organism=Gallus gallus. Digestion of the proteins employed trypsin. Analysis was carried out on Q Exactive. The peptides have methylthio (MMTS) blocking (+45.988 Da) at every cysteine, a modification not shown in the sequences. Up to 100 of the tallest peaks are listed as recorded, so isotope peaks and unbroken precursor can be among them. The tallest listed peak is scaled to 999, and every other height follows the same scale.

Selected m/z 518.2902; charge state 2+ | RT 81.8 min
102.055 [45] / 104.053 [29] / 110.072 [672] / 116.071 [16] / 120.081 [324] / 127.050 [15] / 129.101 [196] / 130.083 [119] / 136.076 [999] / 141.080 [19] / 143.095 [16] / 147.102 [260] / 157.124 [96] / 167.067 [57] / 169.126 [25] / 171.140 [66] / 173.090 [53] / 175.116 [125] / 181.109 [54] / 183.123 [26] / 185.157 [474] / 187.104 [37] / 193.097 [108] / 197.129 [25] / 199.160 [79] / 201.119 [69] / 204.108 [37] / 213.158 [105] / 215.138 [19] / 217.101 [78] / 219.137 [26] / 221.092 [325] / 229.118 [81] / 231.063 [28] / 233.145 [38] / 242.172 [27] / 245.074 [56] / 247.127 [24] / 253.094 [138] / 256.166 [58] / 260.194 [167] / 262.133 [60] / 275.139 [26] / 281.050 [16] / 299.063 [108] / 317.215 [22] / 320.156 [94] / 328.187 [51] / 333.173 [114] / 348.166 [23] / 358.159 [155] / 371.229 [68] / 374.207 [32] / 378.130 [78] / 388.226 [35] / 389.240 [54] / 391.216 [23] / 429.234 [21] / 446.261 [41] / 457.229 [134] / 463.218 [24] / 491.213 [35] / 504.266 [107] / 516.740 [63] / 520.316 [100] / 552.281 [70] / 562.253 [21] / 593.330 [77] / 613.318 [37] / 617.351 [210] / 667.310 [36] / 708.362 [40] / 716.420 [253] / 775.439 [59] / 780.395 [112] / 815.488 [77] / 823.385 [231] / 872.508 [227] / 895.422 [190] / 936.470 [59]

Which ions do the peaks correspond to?
102.06 = immonium E, 129.10 = y1-H2O, 136.08 = immonium Y, 193.10 = a2, 221.09 = b2, 256.17 = int(GVV), 260.19 = y2, 328.19 = int(VLD), 358.16 = int(LDE), 371.23 = y3-H2O, 389.24 = y3, 457.23 = int(VLDE), 504.27 = y4, 617.35 = y5, 716.42 = y6, 815.49 = y7, 872.51 = y8

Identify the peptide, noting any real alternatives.
YGVVLDEIK
Posterior probability: 0.99

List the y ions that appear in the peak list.
y2, y3, y4, y5, y6, y7 and y8.

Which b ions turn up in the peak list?
b2.

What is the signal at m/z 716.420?
m/z 716.420: y6, the last 6 residues (VLDEIK), charge 1+.